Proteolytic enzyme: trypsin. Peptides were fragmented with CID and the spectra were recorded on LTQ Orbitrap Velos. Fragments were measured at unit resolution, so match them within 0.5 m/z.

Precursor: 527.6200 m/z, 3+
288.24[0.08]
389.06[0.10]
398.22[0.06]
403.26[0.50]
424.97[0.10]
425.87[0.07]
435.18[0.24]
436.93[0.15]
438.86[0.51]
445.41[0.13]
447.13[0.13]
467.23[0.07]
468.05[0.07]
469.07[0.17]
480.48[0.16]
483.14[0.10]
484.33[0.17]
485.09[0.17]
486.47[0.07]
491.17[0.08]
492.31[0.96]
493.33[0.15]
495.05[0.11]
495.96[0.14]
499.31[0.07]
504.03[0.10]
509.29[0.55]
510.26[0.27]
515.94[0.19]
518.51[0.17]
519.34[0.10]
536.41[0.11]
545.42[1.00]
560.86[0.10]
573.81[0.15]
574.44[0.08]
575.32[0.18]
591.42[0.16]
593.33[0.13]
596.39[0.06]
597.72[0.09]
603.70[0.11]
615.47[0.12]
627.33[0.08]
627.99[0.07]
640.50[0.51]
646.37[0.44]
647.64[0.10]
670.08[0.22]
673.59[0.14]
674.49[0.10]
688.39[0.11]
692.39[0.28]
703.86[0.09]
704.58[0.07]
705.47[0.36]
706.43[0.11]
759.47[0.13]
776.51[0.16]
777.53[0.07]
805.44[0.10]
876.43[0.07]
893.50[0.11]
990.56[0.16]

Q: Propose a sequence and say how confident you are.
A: {"AM(ox)SSTVVLANVGFLR": "very strong"}

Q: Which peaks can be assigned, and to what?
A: 545.42 b11²⁺ | 492.31 y4 | 438.86 b9²⁺ | 403.26 b8²⁺ | 705.47 y6 | 692.39 b7 | 435.18 y3 | 575.32 b6-H2O | 591.42 y5 | 776.51 y7 | 990.56 b10 | 493.33 y4 M+1 | 573.81 b12²⁺ | 495.96 b10²⁺ | 759.47 y7-NH3 | 593.33 b6 | 445.41 y8²⁺ | 688.39 y6-NH3 | 706.43 y6 M+1 | 495.05 y9²⁺ | 389.06 y7²⁺ | 805.44 b8 | 647.64 b13²⁺ | 703.86 b14²⁺ | 288.24 y2 | 777.53 y7 M+1 | 876.43 b9

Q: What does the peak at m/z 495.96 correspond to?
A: The ion b10²⁺ gives the peak at m/z 495.96; it corresponds to the first 10 residues (AMSSTVVLAN), charge 2+.